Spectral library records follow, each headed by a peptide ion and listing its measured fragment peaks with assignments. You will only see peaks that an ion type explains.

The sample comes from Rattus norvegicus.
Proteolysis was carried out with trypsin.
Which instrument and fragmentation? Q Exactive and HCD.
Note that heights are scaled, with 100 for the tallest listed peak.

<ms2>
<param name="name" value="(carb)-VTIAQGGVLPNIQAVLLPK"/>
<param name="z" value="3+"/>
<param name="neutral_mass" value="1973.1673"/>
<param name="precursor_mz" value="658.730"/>
<mz_array>143.081 147.113 187.144 200.103 212.103 214.119 215.139 226.118 226.155 242.150 244.129 244.166 284.196 299.170 313.186 325.187 329.218 339.202 342.177 357.212 357.251 412.254 428.254 453.244 470.331 524.281 546.842 556.309 569.403 603.386 613.327 623.349 640.442 670.349 751.465 768.495 881.577 995.626 1092.678 1205.761</mz_array>
<intensity_array>41 6 18 15 55 26 20 74 13 6 65 90 15 16 6 25 11 66 6 60 17 17 36 23 16 18 43 6 14 12 15 34 29 14 13 44 16 18 100 20</intensity_array>
<assignment>"b1" "y1" "TI-CO internal" "AQ internal" "PN internal" "GGV internal" "TI internal" "b2-H2O" "y2-H2O" "IQ internal" "b2" "y2" "AVL internal" "QAV internal" "IAQ internal" "LPN internal" "a3" "b3-H2O" "QGGV internal" "b3" "y3" "IQAV internal" "b4" "PNIQ internal" "y4" "PNIQA internal" "y10^2" "b5" "y5" "y11^2" "b6" "PNIQAV internal" "y6" "b7" "y7-NH3" "y7" "y8" "y9" "y10" "y11"</assignment>
</ms2>
Est. probability: 0.90